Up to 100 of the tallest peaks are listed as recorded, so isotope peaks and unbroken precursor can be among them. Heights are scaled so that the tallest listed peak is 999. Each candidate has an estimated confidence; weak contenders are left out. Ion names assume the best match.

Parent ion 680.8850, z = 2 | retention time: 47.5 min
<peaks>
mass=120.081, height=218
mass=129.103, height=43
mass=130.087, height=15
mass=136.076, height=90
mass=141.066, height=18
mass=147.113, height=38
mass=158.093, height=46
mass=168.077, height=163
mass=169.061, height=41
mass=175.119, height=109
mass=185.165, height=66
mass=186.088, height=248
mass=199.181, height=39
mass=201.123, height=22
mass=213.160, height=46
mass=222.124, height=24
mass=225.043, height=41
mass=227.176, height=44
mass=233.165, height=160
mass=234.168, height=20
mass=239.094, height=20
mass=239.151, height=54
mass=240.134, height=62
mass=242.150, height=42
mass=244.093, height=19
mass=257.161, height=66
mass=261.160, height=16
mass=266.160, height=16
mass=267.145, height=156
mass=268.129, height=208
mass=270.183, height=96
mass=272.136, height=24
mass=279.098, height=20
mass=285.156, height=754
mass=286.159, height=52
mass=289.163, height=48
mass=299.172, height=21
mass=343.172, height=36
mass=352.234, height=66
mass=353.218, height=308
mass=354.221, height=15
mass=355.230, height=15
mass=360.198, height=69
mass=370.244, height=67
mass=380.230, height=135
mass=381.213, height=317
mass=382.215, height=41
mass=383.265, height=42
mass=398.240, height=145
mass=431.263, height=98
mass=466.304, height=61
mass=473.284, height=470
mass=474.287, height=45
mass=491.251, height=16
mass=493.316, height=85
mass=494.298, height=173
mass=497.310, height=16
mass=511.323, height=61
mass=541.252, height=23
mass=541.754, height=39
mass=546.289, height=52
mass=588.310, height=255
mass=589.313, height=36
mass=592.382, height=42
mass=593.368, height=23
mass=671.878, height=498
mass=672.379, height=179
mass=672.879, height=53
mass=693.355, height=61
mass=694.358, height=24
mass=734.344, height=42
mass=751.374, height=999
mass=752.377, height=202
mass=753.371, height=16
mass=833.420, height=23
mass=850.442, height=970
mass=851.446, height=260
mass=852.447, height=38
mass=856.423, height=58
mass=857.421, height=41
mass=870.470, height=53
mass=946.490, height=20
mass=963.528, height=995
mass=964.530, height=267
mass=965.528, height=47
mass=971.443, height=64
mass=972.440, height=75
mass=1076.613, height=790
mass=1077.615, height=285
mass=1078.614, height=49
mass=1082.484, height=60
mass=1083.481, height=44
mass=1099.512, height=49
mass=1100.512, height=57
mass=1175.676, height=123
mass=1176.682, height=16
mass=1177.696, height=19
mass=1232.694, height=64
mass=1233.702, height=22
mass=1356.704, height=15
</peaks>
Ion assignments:
* 175.119 = y1
* 289.163 = y2
* 360.198 = y3
* 473.284 = y4
* 588.310 = y5
* 751.374 = y6
* 850.442 = y7
* 963.528 = y8
* 1076.613 = y9
* 1175.676 = y10
* 1232.694 = y11
* 186.088 = b2
* 285.156 = b3
* 398.240 = b4
* 511.323 = b5
* 272.136 = y2-NH3
* 343.172 = y3-NH3
* 734.344 = y6-NH3
* 833.420 = y7-NH3
* 168.077 = b2-H2O
* 169.061 = b2-NH3
* 267.145 = b3-H2O
* 268.129 = b3-NH3
* 380.230 = b4-H2O
* 381.213 = b4-NH3
* 493.316 = b5-H2O
* 494.298 = b5-NH3
* 592.382 = b6-H2O
* 593.368 = b6-NH3
* 870.470 = b8-H2O
* 158.093 = a2
* 257.161 = a3
* 370.244 = a4
* 671.878 = precursor-H2O^2+
* 185.165 = int. VI-CO
* 199.181 = int. IL-CO
* 213.160 = int. VI
* 227.176 = int. IL
* 270.183 = int. GVI
* 279.098 = int. YD
* 299.172 = int. IAN
* 383.265 = int. GVIL
* 491.251 = int. LVYD
* 136.076 = imm(Y)
* 286.159 = b3 M+1
* 382.215 = b4-NH3 M+1
* 474.287 = y4 M+1
* 589.313 = y5 M+1
* 672.379 = precursor-H2O^2+ M+1
* 672.879 = precursor-H2O^2+ M+2
* 752.377 = y6 M+1
* 851.446 = y7 M+1
* 852.447 = y7 M+2
* 964.530 = y8 M+1
* 965.528 = y8 M+2
* 1077.615 = y9 M+1
* 1078.614 = y9 M+2
* 1176.682 = y10 M+1
* 1177.696 = y10 M+2
* 1233.702 = y11 M+1
Best hit: QGVILVYDIANR (prob. 0.99)
Formula: C61H101N17O18
Precursor mass error: +3.2 ppm
Precursor neutral mass: 1359.755 Da
Order not fixed by the main ion series: none

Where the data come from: Organism of origin: Homo sapiens. The spectra were recorded with HCD fragmentation.